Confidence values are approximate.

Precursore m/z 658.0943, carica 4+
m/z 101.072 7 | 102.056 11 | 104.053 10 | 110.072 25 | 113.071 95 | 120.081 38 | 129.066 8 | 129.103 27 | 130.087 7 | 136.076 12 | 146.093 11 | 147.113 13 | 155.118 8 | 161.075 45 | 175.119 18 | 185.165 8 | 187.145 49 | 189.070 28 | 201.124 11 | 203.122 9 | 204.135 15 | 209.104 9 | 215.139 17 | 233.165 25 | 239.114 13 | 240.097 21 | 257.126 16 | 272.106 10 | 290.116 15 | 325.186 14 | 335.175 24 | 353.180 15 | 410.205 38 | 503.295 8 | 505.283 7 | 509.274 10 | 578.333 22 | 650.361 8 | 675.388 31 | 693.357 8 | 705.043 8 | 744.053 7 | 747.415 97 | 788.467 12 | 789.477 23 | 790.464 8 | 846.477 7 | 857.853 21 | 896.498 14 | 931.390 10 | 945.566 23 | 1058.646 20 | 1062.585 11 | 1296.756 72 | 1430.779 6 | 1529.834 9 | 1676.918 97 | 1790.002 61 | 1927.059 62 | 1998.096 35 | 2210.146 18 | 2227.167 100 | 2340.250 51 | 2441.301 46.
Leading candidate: GMTLNDAHIFVRPDQIKDE(me)FIR
Match probability: 0.85
Alternatives: none in contention
Molecular formula: C117H185N33O34S
Monoisotopic mass: 2628.3482 Da
Explained intensity: 50%
Cleavages seen: 13 of 21
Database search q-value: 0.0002
Precursor neutral mass: 2628.348 Da
Identified fragments: {"101.072": "immonium Q", "104.053": "immonium M", "110.072": "immonium H", "120.081": "immonium F", "161.075": "a2", "175.119": "y1", "187.145": "int(TL-CO)", "189.070": "b2", "209.104": "int(AH)", "215.139": "int(TL)", "272.106": "b3-H2O", "290.116": "b3", "578.333": "y4", "693.357": "y5", "705.043": "y17+++", "1430.779": "y11", "1529.834": "y12", "1676.918": "y13", "1790.002": "y14", "1927.059": "y15", "1998.096": "y16", "2210.146": "y18-NH3", "2227.167": "y18", "2340.250": "y19", "2441.301": "y20"}

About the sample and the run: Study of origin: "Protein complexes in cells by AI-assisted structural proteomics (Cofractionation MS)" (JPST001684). The sample is from Bacillus subtilis subsp. subtilis str. 168. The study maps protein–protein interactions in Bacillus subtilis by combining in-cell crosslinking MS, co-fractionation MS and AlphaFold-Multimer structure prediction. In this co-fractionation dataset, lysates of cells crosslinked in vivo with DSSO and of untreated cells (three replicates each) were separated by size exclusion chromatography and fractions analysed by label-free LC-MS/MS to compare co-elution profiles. Proteolysis: trypsin. The data come from Q Exactive.